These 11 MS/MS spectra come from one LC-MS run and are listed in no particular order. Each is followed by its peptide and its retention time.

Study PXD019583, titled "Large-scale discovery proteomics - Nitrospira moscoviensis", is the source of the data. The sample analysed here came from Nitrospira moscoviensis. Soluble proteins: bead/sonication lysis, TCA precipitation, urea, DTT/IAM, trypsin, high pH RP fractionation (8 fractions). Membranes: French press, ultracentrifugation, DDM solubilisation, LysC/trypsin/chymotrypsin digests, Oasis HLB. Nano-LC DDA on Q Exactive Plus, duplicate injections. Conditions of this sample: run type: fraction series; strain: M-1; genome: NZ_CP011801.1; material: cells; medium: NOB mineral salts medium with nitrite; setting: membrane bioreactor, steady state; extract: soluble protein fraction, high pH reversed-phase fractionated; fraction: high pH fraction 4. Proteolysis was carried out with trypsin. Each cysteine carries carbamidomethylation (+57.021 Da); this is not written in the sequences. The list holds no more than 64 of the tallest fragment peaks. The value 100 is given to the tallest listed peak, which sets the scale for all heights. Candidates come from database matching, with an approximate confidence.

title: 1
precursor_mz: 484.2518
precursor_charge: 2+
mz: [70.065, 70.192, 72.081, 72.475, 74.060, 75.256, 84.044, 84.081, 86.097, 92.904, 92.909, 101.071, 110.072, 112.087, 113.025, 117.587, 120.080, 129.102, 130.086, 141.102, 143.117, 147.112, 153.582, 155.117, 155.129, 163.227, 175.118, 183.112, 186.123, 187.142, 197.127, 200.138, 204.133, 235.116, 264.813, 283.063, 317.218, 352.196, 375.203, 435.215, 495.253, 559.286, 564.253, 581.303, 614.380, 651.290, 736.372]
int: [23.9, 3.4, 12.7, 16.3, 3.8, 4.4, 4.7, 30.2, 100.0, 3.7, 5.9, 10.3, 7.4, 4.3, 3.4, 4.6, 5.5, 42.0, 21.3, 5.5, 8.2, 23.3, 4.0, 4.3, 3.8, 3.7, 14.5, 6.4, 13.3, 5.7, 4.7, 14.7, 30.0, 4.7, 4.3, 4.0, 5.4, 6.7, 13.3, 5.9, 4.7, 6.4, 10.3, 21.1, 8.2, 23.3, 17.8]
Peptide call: RMFESIGK
Confidence: 99%
Next best: none found
Explained peaks: 84.044 is E-18 immonium; 84.081 is K-17 immonium; 86.097 is L/I immonium; 112.087 is R-17 immonium; 120.080 is F immonium; 129.102 is y1-18; 130.086 is y1-17; 147.112 is y1; 186.123 is y2-18; 204.133 is y2; 317.218 is y3; 435.215 is b3; 564.253 is b4; 651.290 is b5
Elution time: 24.9 minutes

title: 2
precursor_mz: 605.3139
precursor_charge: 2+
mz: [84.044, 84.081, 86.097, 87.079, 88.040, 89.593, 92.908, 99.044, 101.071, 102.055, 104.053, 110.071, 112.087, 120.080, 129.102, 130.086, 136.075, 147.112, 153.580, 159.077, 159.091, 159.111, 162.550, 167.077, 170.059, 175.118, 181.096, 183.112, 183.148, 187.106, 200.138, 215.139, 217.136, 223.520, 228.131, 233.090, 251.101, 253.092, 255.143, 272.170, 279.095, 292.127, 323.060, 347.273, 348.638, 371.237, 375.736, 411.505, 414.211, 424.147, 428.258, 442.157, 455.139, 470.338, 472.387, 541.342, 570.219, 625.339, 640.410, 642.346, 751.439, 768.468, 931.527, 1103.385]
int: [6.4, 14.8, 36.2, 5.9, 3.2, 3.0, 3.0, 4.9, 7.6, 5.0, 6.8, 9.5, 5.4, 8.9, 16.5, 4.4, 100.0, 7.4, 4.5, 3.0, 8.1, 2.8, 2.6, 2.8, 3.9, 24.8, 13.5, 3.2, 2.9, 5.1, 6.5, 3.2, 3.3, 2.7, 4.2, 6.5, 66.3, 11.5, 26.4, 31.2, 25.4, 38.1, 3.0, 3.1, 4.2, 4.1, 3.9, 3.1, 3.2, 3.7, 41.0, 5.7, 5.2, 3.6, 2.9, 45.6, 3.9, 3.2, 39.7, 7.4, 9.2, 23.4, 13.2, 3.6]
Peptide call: DYYQVLGVPR
Confidence: 99%
Next best: none found
Explained peaks: 84.044 is Q-17 immonium; 86.097 is L/I immonium; 88.040 is a1; 101.071 is Q immonium; 112.087 is R-17 immonium; 136.075 is Y immonium; 175.118 is y1; 200.138 is int QV-28; 228.131 is int QV; 251.101 is a2; 255.143 is y2-17; 272.170 is y2; 279.095 is b2; 292.127 is int YQ; 371.237 is y3; 424.147 is b3-18; 428.258 is y4; 442.157 is b3; 541.342 is y5; 570.219 is b4; 640.410 is y6; 751.439 is y7-17; 768.468 is y7; 931.527 is y8
Elution time: 67.4 minutes

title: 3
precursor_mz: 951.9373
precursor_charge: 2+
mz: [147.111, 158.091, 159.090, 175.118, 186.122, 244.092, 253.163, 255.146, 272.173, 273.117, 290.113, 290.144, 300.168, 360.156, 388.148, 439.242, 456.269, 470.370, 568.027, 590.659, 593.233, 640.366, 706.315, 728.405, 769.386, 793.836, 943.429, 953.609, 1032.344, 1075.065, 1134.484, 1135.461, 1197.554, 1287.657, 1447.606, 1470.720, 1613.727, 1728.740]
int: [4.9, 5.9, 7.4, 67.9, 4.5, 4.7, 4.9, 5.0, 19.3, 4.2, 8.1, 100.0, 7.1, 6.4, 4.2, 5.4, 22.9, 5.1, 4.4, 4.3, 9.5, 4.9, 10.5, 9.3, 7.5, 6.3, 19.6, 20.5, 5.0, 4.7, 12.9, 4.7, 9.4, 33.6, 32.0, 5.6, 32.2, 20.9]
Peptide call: WLRPSEGGANELGMDDR
Confidence: 99%
Next best: none found
Explained peaks: 158.091 is y1-17; 159.090 is W immonium; 175.118 is y1; 244.092 is int NE; 272.173 is a2; 273.117 is y2-17; 290.144 is y2; 300.168 is b2; 388.148 is y3-17; 439.242 is b3-17; 456.269 is b3; 593.233 is y5; 706.315 is y6; 769.386 is b6; 793.836 is y15-17(2+); 943.429 is parent-17(2+); 1134.484 is y11; 1197.554 is b11; 1447.606 is y14; 1613.727 is b15; 1728.740 is b16
Elution time: 52.4 minutes

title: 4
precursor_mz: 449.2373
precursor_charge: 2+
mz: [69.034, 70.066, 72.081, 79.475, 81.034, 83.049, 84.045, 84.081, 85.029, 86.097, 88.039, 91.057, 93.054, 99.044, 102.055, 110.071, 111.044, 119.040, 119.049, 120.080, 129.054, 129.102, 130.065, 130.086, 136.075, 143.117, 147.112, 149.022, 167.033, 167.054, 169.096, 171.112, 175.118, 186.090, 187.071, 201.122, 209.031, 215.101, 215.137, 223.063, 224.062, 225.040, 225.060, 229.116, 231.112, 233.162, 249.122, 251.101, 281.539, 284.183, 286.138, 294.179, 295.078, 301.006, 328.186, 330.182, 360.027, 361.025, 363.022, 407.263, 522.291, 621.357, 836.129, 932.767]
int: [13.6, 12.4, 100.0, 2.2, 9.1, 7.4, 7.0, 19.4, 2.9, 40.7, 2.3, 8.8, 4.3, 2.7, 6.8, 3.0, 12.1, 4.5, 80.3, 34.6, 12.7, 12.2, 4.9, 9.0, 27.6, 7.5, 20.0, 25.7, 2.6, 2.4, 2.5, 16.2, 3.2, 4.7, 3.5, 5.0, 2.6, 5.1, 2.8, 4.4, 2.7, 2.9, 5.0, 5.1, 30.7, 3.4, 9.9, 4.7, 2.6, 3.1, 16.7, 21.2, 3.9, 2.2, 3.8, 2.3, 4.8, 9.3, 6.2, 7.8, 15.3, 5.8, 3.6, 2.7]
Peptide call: EFVDLFK
Confidence: 99%
Next best: none found
Explained peaks: 72.081 is V immonium; 84.045 is E-18 immonium; 84.081 is K-17 immonium; 86.097 is L/I immonium; 88.039 is D immonium; 102.055 is a1; 120.080 is F immonium; 129.102 is y1-18; 130.086 is y1-17; 147.112 is y1; 249.122 is a2; 294.179 is y2; 328.186 is int VDL; 407.263 is y3; 522.291 is y4; 621.357 is y5
Elution time: 69.7 minutes

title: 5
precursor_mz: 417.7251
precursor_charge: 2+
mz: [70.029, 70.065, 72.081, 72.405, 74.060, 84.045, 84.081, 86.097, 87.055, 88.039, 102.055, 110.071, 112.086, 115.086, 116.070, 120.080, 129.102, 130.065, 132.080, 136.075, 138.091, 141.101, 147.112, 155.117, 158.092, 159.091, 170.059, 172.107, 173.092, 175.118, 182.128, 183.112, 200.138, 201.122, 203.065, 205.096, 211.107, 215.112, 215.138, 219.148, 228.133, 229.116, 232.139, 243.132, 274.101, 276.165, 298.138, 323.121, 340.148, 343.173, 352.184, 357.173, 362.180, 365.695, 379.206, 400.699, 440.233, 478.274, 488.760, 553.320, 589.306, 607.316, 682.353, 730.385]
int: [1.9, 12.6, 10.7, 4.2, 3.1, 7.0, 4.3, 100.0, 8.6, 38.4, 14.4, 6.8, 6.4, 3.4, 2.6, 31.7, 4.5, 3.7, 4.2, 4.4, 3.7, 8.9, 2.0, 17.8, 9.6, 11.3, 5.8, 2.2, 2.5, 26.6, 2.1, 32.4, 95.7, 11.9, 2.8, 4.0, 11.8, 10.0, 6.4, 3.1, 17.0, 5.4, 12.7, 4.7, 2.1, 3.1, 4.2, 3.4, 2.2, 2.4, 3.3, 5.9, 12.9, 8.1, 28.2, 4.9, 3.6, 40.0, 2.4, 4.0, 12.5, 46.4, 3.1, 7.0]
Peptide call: NLEVFGR
Confidence: 99%
Next best: none found
Explained peaks: 72.081 is V immonium; 84.045 is E-18 immonium; 86.097 is L/I immonium; 87.055 is a1; 102.055 is E immonium; 112.086 is R-17 immonium; 120.080 is F immonium; 158.092 is y1-17; 175.118 is y1; 200.138 is a2; 201.122 is int EV-28; 205.096 is int FG; 211.107 is b2-17; 215.112 is y2-17; 215.138 is int LE-28; 228.133 is b2; 229.116 is int EV; 232.139 is y2; 243.132 is int LE; 340.148 is b3-17; 357.173 is b3; 362.180 is y3-17; 379.206 is y3; 478.274 is y4; 589.306 is y5-18; 607.316 is y5
Elution time: 39.7 minutes

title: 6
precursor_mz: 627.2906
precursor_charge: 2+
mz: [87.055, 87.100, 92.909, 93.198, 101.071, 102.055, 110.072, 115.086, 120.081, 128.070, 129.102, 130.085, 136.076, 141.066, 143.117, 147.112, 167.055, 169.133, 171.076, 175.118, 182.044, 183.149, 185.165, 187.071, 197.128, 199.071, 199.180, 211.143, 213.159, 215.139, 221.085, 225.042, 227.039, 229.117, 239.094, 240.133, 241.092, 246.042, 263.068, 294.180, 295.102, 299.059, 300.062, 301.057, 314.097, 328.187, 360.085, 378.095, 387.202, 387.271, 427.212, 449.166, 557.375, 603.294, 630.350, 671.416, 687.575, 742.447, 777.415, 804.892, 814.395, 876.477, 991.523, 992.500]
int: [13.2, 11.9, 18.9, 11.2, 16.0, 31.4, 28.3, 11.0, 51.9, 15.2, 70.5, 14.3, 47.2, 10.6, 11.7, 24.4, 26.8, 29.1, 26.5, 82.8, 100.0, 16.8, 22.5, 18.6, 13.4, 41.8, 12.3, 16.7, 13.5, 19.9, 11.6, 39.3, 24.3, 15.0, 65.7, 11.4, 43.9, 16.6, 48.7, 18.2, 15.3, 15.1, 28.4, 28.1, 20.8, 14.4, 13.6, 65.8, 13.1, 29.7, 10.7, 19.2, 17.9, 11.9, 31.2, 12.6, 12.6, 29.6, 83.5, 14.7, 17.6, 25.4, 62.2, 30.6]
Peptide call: DM(ox)DVFQDLVR
Confidence: 99%
Next best: none found
Explained peaks: 101.071 is Q immonium; 120.081 is F immonium; 175.118 is y1; 199.071 is b2-64; 263.068 is b2; 314.097 is b3-64; 328.187 is int DLV; 360.085 is b3-18; 378.095 is b3; 387.271 is y3; 630.350 is y5; 777.415 is y6; 876.477 is y7; 991.523 is y8
Elution time: 72.8 minutes

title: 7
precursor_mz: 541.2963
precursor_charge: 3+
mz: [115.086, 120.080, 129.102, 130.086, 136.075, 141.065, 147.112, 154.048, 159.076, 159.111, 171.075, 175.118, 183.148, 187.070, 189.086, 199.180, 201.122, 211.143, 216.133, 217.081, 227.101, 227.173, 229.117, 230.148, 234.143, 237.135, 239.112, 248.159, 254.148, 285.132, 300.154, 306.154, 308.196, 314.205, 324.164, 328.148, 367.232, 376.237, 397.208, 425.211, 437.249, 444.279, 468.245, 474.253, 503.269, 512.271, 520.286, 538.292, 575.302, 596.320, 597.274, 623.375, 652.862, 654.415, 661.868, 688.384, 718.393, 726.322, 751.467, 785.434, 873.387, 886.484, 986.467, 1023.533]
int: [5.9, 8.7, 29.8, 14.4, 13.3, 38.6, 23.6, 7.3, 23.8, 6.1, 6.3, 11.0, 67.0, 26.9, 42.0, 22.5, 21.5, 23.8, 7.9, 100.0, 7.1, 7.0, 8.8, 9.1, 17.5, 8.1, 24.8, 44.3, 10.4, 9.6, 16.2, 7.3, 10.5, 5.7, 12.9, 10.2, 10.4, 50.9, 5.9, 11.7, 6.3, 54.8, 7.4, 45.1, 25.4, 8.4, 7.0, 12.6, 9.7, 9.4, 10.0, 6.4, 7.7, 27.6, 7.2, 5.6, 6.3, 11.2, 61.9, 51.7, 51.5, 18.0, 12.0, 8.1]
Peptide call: ADIISVHTPLTPETK
Confidence: 99%
Next best: none found
Explained peaks: 129.102 is y1-18; 130.086 is y1-17; 147.112 is y1; 159.076 is a2; 187.070 is b2; 229.117 is y4-17(2+); 230.148 is y2-18; 248.159 is y2; 300.154 is b3; 306.154 is int SVH-18; 314.205 is int IIS; 324.164 is int SVH; 328.148 is int TPE; 425.211 is int SVHT; 437.249 is int ISVH; 474.253 is y4; 503.269 is y9-18(2+); 512.271 is y9(2+); 575.302 is y5; 596.320 is y11-18(2+); 652.862 is y12-18(2+); 661.868 is y12(2+); 688.384 is y6; 785.434 is y7; 886.484 is y8; 1023.533 is y9
Elution time: 53.6 minutes

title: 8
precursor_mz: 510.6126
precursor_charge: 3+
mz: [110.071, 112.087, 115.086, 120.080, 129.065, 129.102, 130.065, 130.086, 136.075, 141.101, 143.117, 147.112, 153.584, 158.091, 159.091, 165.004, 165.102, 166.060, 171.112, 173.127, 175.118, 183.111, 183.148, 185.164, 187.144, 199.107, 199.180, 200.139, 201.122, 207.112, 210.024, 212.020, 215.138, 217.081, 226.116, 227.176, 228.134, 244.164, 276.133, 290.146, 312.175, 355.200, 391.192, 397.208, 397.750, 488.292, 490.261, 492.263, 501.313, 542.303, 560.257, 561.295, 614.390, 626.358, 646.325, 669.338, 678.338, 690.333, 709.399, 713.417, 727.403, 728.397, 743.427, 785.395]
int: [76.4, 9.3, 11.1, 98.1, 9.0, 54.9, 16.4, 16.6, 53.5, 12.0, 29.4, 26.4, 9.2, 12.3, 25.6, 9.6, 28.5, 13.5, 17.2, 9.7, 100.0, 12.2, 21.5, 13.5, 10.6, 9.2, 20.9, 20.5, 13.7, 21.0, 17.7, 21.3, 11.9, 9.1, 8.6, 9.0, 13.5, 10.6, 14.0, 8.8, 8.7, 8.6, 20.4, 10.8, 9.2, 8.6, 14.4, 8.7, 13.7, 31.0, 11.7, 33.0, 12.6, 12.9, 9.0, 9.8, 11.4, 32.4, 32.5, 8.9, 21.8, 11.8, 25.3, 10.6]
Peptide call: RPISTATIEAVTDR
Confidence: 99%
Next best: none found
Explained peaks: 112.087 is R-17 immonium; 158.091 is y1-17; 175.118 is y1; 290.146 is y2; 355.200 is b7-18(2+); 391.192 is y3; 490.261 is y4; 561.295 is y5; 626.358 is b6; 690.333 is y6; 709.399 is b7-18; 727.403 is b7
Elution time: 45.0 minutes

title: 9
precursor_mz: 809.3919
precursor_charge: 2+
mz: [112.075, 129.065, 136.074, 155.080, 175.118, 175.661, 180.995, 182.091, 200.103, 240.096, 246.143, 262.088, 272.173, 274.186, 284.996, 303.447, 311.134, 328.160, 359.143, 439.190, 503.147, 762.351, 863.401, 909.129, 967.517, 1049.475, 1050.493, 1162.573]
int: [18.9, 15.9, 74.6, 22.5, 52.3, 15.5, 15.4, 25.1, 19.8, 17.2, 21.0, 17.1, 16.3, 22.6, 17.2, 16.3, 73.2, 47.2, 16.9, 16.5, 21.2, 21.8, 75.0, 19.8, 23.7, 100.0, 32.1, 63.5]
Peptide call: QAQQLWTQCAEVR
Confidence: 99%
Next best: none found
Explained peaks: 175.118 is y1; 182.091 is b2-18; 200.103 is b2; 274.186 is y2; 311.134 is b3-17; 328.160 is b3; 439.190 is b4-17; 762.351 is y6; 863.401 is y7; 1049.475 is y8; 1162.573 is y9
Elution time: 49.1 minutes

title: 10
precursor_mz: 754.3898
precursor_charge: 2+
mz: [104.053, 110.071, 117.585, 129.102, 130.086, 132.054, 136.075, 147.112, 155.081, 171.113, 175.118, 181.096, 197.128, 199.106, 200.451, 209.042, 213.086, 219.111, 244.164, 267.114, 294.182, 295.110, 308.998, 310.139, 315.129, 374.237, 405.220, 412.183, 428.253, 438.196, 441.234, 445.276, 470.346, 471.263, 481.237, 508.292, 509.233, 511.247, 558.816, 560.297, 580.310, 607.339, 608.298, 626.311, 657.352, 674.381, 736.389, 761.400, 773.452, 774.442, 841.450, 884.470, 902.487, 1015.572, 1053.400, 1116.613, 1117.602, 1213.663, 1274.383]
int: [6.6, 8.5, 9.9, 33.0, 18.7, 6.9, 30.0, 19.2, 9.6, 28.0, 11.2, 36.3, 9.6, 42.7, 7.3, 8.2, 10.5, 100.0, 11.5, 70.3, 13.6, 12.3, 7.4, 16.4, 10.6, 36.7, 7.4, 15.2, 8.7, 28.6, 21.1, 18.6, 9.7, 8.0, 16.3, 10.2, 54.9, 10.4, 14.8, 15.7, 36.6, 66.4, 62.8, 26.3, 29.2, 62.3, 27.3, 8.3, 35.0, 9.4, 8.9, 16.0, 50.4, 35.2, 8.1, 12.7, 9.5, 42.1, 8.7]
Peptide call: YMPTIEVGKDGGLK
Confidence: 99%
Next best: none found
Explained peaks: 104.053 is M immonium; 129.102 is y1-18; 130.086 is y1-17; 136.075 is Y immonium; 147.112 is y1; 171.113 is int GL; 181.096 is int PT-18; 199.106 is int PT; 267.114 is a2; 295.110 is b2; 374.237 is y4; 441.234 is int PTIE; 508.292 is y10(2+); 558.816 is y11(2+); 607.339 is y12(2+); 657.352 is y7-17; 674.381 is y7; 773.452 is y8; 884.470 is y9-18; 902.487 is y9; 1015.572 is y10; 1116.613 is y11; 1213.663 is y12
Elution time: 49.4 minutes

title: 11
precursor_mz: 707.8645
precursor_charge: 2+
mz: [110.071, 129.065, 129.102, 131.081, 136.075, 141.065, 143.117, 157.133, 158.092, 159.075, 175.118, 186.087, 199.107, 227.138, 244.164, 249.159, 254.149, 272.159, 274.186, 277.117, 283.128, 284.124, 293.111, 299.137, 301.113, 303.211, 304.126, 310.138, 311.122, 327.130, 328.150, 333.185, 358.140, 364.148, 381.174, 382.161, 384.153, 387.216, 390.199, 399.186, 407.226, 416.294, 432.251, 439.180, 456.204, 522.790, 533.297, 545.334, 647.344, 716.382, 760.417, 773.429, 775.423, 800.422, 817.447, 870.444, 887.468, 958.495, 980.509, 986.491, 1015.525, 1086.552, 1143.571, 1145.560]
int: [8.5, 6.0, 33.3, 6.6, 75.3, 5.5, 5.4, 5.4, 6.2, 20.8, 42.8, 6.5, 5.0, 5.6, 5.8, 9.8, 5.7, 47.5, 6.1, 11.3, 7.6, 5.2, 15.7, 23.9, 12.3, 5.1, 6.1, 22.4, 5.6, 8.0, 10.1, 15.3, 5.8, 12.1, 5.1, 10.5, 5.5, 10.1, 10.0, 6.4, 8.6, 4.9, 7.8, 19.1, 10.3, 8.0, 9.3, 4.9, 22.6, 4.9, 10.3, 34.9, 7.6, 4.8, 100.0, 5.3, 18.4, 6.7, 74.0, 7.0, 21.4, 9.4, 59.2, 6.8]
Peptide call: TGIYYGLNTVGTR
Confidence: 99%
Next best: none found
Explained peaks: 131.081 is a2; 136.075 is Y immonium; 141.065 is b2-18; 158.092 is y1-17; 159.075 is b2; 175.118 is y1; 244.164 is a3; 254.149 is b3-18; 272.159 is b3; 299.137 is int YY-28; 327.130 is int YY; 333.185 is y3; 384.153 is int YYG; 432.251 is y4; 533.297 is y5; 647.344 is y6; 800.422 is y8-17; 817.447 is y8; 980.509 is y9; 1143.571 is y10
Elution time: 55.5 minutes